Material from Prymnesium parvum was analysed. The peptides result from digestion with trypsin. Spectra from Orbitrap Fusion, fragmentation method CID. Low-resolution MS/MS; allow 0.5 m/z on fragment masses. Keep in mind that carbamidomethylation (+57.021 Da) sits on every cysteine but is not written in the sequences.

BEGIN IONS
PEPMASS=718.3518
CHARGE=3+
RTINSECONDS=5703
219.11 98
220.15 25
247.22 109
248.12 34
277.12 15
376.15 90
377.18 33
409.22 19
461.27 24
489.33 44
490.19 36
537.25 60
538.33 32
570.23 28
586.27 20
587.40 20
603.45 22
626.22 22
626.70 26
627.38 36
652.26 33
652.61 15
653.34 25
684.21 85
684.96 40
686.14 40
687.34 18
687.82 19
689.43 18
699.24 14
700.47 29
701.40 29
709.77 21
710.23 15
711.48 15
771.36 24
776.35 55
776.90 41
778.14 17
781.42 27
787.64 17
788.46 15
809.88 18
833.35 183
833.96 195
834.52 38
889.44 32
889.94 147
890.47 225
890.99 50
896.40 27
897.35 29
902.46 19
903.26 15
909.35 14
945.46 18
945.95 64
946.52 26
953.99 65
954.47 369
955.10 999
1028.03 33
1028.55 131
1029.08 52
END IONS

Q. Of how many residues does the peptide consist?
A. Its length is 18 residues.

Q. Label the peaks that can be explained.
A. 537.25 y4 | 652.26 y5 +D | 781.42 y6 +E | 896.40 y7 +D | 626.22 y10^2 +LNK | 684.21 y11^2 +D | 833.35 y14^2 +NLA | 889.94 y15^2 +I | 953.99 y16^2 +E | 247.22 b2 +VF | 376.15 b3 +E | 489.33 b4 +I | 603.45 b5 +N | 586.27 b5-NH3 | 219.11 a2 | 377.18 b3 13C

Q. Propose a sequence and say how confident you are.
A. VFEINLADLNKDEDQAYR, 0.99

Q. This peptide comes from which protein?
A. Small ribosomal subunit protein eS1 (AB1Y20_008454, A0AB34IT31), residues 65 to 82; number of other genes with the same peptide: 1.